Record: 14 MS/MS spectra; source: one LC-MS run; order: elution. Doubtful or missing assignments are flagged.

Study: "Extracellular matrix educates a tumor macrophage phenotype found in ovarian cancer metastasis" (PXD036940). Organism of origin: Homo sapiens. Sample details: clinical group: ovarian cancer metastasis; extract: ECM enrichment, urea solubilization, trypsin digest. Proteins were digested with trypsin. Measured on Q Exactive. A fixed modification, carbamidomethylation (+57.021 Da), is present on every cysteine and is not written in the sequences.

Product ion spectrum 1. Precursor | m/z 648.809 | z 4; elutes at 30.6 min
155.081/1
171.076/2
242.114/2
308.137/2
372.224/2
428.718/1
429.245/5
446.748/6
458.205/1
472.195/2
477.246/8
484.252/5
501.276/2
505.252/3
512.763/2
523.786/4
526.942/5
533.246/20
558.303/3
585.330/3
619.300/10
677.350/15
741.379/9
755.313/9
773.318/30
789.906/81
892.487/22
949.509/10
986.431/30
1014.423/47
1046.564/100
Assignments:
y_4 372.224
y_5 429.245
y_10 892.487
y_10^2 446.748
y_11 949.509
y_12 1046.564
y_12^2 523.786
y_15^2 677.350
y_17^2 741.379
y_18^2 789.906
y_18^3 526.942
b_8 773.318
b_10^2 472.195
b_11 1014.423
b_8-H2O 755.313
a_11 986.431
internal PG 155.081
internal P(ox)G 171.076
internal P(ox)GA 242.114
internal P(ox)GH 308.137
internal PGAP(ox)GH 533.246
First choice: GDRGENGSP(ox)GAPGAP(ox)GHPGPP(ox)GPVGPAGK, 0.35

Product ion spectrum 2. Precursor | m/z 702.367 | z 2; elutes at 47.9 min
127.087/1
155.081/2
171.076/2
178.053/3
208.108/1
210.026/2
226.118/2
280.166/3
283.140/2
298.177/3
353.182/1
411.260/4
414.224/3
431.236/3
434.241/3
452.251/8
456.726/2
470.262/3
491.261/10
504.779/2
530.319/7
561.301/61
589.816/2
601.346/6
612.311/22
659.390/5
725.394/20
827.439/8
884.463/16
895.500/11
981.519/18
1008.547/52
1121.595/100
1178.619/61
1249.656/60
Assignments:
y_6 612.311
y_7 725.394
y_9 895.500
y_10 1008.547
y_10^2 504.779
y_11 1121.595
y_11^2 561.301
y_12 1178.619
y_12^2 589.816
y_13 1249.656
b_2 155.081
b_3 226.118
b_4 283.140
b_3-H2O 208.108
a_2 127.087
internal GP(ox) 171.076
First choice: GPAGP(ox)P(ox)GLLGP(ox)P(ox)GPR, 0.35; or GPAGP(ox)P(ox)GLLGPP(ox)GP(ox)R, 0.35
The doubt is over which residue is modified.

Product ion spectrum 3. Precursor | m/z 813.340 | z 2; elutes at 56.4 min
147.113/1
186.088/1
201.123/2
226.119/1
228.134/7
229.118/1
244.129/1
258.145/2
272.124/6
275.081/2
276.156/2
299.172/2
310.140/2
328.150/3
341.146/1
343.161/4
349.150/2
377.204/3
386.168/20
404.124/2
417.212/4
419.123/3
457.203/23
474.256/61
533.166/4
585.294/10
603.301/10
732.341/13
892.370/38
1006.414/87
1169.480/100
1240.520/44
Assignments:
y_1 147.113
y_2 276.156
y_3 377.204
y_4 474.256
y_5 603.301
y_6 732.341
y_7 892.370
y_8 1006.414
y_9 1169.480
y_10 1240.520
b_2 272.124
b_3 386.168
b_4 457.203
y_2-H2O 258.145
y_5-H2O 585.294
a_2 244.129
internal NA 186.088
internal IN 228.134
internal NC 275.081
internal INA 299.172
internal EPT-H2O 310.140
internal EPT 328.150
internal NAY 349.150
internal NCE 404.124
internal CEE 419.123
internal NCEE 533.166
First choice: (carb)-DINAYNCEEPTEK, 0.85
Calculated monoisotopic mass: 1624.6675 Da
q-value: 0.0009
Residues the ladder does not order: D1-I2

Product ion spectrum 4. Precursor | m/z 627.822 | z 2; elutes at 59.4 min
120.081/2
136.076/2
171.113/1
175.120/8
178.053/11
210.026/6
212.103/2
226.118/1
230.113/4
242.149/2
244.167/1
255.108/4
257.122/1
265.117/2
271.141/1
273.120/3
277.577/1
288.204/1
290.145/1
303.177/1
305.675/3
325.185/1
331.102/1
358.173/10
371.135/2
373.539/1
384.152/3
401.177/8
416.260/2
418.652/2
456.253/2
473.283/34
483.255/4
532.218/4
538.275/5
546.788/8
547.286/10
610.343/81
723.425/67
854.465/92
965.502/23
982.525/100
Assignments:
y_1 175.120
y_2 303.177
y_3 416.260
y_4 473.283
y_5 610.343
y_5^2 305.675
y_6 723.425
y_7 854.465
y_8 982.525
b_2 273.120
b_3 401.177
b_4 532.218
y_4-NH3 456.253
y_8-NH3 965.502
y_8-NH3^2 483.255
y_9-NH3^2 547.286
b_2-H2O 255.108
b_3-NH3 384.152
internal GL 171.113
internal LQ 242.149
internal QQ 257.122
First choice: (carb)-TQQMLHGLQR, 0.85
Calculated monoisotopic mass: 1253.6299 Da
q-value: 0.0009
Residues the ladder does not order: T1-Q2

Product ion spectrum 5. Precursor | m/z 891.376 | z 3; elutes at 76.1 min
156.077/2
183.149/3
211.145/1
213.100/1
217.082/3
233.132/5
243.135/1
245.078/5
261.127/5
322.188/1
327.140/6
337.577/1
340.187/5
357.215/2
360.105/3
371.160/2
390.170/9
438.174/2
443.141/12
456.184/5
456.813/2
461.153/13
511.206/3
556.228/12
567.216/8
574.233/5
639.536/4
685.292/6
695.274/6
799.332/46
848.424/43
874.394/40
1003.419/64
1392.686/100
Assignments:
y_1 156.077
y_2 213.100
y_3 327.140
y_4 456.184
y_7 799.332
y_9 1003.419
b_2 245.078
b_3 360.105
b_4 461.153
b_5 574.233
y_4-H2O 438.174
y_5-NH3 567.216
y_6-NH3 695.274
b_4-H2O 443.141
b_5-H2O 556.228
a_2 217.082
internal PL-CO 183.149
internal PL 211.145
internal LE 243.135
internal PLE 340.187
First choice: DEDTLQDPAPLECGQGFSQQENGH, 0.90
Calculated monoisotopic mass: 2671.1093 Da
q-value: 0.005
Residues the ladder does not order: D1-E2, Q6-Q15, G16-F17, S18-Q20

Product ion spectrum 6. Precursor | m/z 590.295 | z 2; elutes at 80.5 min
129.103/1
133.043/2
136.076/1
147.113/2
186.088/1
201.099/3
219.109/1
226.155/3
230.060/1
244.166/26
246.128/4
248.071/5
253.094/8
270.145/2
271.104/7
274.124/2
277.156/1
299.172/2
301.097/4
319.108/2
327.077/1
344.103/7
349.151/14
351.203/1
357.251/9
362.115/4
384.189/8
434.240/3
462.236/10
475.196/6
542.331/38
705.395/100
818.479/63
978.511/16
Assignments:
y_1 147.113
y_2 244.166
y_3 357.251
y_5 542.331
y_6 705.395
y_7 818.479
y_8 978.511
b_3 362.115
b_4 475.196
y_1-H2O 129.103
y_2-H2O 226.155
b_3-H2O 344.103
internal GQ 186.088
internal SC-H2O 230.060
internal CL-CO 246.128
internal SC 248.071
internal CL 274.124
internal LY 277.156
internal GQL 299.172
internal YGQ 349.151
internal LYGQ 462.236
imm(C(cam)) 133.043
imm(Y) 136.076
First choice: (carb)-ASCLYGQLPK, 0.85
Calculated monoisotopic mass: 1178.5754 Da
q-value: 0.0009
Residues the ladder does not order: A1-S2, G6-Q7

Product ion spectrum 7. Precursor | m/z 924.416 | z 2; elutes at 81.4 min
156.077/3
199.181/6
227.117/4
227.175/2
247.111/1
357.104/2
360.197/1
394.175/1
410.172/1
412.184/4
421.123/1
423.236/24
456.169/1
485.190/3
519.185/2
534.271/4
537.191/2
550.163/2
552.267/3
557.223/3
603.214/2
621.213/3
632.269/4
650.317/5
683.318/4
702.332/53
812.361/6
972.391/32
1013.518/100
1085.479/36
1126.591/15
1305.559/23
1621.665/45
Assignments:
y_1 156.077
y_2 227.117
y_4 423.236
y_6 683.318
y_7 812.361
y_8 972.391
y_9 1085.479
y_11 1305.559
y_15 1621.665
b_2 227.175
y_5-H2O 534.271
a_2 199.181
internal CEM 421.123
internal CEME 550.163
First choice: IIDGGSGYLCEMEPVAH, 0.99
Calculated monoisotopic mass: 1846.8230 Da
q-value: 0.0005
Residues the ladder does not order: D3-S6, G7-Y8, M12-E13, P14-V15

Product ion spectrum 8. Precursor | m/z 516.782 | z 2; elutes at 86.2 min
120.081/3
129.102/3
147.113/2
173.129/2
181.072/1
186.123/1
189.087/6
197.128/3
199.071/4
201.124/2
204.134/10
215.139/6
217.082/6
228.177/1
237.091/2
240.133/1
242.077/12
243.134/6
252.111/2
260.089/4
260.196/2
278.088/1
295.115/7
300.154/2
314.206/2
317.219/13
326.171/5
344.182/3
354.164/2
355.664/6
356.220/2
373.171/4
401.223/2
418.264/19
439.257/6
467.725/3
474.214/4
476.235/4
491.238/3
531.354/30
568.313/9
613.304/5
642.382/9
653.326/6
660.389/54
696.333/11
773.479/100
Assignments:
y_1 147.113
y_2 204.134
y_3 317.219
y_4 418.264
y_5 531.354
y_6 660.389
y_7 773.479
b_2 260.089
b_3 373.171
y_1-H2O 129.102
y_2-H2O 186.123
y_4-NH3^2 201.124
y_6-H2O 642.382
b_2-H2O 242.077
internal LT-H2O 197.128
internal LT 215.139
internal EL 243.134
internal ELT-H2O 326.171
internal ELT 344.182
internal LEL 356.220
First choice: (carb)-SELELTLGK, 0.85
Calculated monoisotopic mass: 1031.5499 Da
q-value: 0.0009
Residues the ladder does not order: S1-E2

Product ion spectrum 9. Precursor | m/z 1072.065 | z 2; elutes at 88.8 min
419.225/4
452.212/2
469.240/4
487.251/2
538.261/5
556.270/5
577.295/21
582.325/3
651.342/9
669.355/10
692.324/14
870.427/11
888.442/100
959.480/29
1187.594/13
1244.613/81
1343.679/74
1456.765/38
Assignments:
y_4 419.225
y_6 577.295
y_7 692.324
y_9 888.442
y_10 959.480
y_12 1187.594
y_13 1244.613
y_14 1343.679
y_15 1456.765
b_5 487.251
y_9-H2O 870.427
b_5-H2O 469.240
b_6-H2O 556.270
b_7-H2O 669.355
First choice: SLTQGSLIVGDLAPVN(deam)GTSQGK, 0.90
Calculated monoisotopic mass: 2142.1168 Da
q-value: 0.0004
Residues the ladder does not order: S1-G5, S6-L7, D11-L12, P14-V15, G17-T18, S19-K22

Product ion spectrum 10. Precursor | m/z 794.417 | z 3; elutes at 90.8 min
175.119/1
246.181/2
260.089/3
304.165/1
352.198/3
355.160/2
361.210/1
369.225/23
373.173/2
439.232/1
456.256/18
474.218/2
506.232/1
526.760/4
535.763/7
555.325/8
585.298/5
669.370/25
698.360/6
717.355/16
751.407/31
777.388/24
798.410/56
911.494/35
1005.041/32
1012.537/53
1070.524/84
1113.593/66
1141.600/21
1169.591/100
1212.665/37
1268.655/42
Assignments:
y_1 175.119
y_3 369.225
y_4 456.256
y_5 555.325
y_6 669.370
y_7 798.410
y_8 911.494
y_9 1012.537
y_10 1113.593
y_11 1212.665
y_19^2 1005.041
b_2 260.089
b_3 373.173
b_4 474.218
b_6 717.355
b_10 1070.524
b_10^2 535.763
b_11 1169.591
b_11^2 585.298
b_12 1268.655
y_3-NH3 352.198
y_4-NH3 439.232
b_3-H2O 355.160
b_10-H2O^2 526.760
a_11 1141.600
First choice: (carb)-DTLTSRPAQGVVTTLENVSPPR, 0.75

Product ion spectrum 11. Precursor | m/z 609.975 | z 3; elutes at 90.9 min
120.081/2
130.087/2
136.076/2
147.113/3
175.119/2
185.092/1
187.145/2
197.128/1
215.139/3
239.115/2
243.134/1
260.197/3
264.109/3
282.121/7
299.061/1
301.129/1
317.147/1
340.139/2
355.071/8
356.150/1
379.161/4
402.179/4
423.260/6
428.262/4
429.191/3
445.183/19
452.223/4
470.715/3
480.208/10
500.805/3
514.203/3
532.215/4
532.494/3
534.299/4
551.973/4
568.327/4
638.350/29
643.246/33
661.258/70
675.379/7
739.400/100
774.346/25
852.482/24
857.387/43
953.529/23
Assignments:
y_1 147.113
y_2 260.197
y_3 423.260
y_5 638.350
y_6 739.400
y_7 852.482
y_8 953.529
b_2 282.121
b_3 445.183
b_4 532.215
b_5 661.258
b_6 774.346
y_1-NH3 130.087
b_2-H2O 264.109
b_4-H2O 514.203
b_5-H2O 643.246
b_7-H2O 857.387
b_7-H2O^2 429.191
internal LT-CO 187.145
internal LT-H2O 197.128
internal LT 215.139
internal EL 243.134
internal HY 301.129
internal TSQ 317.147
internal SQY 379.161
internal TSQY 480.208
imm(Y) 136.076
First choice: (carb)-THYSELTTLTSQYIK, 0.90
Calculated monoisotopic mass: 1826.9050 Da
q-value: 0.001
Residues the ladder does not order: T1-H2, S11-Q12

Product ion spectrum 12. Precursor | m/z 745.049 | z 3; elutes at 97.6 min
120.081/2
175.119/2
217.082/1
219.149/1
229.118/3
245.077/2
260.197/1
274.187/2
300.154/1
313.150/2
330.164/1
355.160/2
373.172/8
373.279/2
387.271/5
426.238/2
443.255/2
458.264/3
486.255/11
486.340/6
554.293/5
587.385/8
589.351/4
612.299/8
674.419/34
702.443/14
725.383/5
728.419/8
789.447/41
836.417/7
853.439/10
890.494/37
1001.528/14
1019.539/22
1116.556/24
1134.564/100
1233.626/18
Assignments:
y_1 175.119
y_2 274.187
y_3 387.271
y_4 486.340
y_5 587.385
y_6 674.419
y_7 789.447
y_8 890.494
y_9 1019.539
y_10 1134.564
y_11 1233.626
b_2 229.118
b_3 300.154
b_6 612.299
b_7 725.383
b_8 853.439
y_9-H2O 1001.528
y_10-H2O 1116.556
b_8-NH3 836.417
internal TD 217.082
internal N(deam)E 245.077
internal PTN 313.150
internal PTNL 426.238
internal PTNLQ 554.293
imm(F) 120.081
First choice: LDAPTNLQFVN(deam)ETDSTVLVR, 0.90
Calculated monoisotopic mass: 2232.1274 Da
Residues the ladder does not order: L1-D2, P4-N6

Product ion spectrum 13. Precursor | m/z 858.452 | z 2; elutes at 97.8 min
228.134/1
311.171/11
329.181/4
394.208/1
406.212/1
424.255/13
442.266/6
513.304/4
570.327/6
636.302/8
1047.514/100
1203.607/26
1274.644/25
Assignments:
y_3 406.212
y_5 636.302
y_9 1047.514
y_11 1203.607
y_12 1274.644
b_2 228.134
b_3 329.181
b_4 442.266
b_5 513.304
b_6 570.327
b_3-H2O 311.171
b_4-H2O 424.255
First choice: (carb)-AITIAGVPQSVTECVK, 0.90
Calculated monoisotopic mass: 1714.8924 Da
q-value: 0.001
Residues the ladder does not order: A1-I2, P8-V11, T12-E13, C14-K16

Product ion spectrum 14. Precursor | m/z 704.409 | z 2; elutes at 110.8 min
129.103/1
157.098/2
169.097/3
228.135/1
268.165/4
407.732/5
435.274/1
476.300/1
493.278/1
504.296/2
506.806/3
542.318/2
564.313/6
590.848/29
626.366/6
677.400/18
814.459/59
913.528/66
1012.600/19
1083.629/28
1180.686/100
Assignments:
y_3 435.274
y_4 564.313
y_5 677.400
y_6 814.459
y_6^2 407.732
y_7 913.528
y_8 1012.600
y_8^2 506.806
y_9 1083.629
y_9^2 542.318
y_10 1180.686
y_10^2 590.848
y_11^2 626.366
b_1 157.098
b_2 228.135
a_1 129.103
internal AP 169.097
internal PAV 268.165
internal HIEL 493.278
internal PAVVH 504.296
First choice: (carb)-IAPAVVHIELFR, 0.85
Calculated monoisotopic mass: 1406.8034 Da
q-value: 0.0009
Residues the ladder does not order: L10-R12